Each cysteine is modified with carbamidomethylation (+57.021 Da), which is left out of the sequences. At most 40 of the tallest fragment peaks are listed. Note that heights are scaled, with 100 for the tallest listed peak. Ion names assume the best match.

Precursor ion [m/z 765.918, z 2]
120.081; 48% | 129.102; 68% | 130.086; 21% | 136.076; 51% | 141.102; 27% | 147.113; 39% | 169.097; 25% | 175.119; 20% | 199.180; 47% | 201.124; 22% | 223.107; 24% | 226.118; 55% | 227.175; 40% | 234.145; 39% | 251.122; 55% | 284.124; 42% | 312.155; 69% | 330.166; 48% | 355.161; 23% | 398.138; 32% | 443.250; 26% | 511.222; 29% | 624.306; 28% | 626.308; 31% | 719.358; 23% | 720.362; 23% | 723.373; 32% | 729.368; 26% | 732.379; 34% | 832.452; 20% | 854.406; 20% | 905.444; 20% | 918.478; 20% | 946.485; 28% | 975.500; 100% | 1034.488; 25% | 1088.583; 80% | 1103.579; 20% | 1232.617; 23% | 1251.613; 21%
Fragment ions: 175.12 = y1 +R | 732.38 = y6 | 918.48 = y8 +SV | 975.50 = y9 +G | 1088.58 = y10 +L | 330.17 = b3 +DTL | 443.25 = b4 +I | 312.16 = b3-H2O
Sequence: DTLILGSVGSNIWR, probability 90%
Formula: C68H111N19O21; Monoisotopic mass: 1529.8202 Da; Bonds covered: 6 of 13; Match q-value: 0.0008; Neutral mass: 1529.821 Da; Stretches of unproven order: D1-L3, S7-V8, G9-W13

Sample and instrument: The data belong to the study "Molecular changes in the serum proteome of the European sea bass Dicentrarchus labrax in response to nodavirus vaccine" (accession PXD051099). Organism: Dicentrarchus labrax. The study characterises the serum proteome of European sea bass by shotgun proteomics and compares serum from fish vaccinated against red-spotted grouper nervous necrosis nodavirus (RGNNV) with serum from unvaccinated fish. Protease for the digest: trypsin. Analysis was carried out on Orbitrap Exploris 480.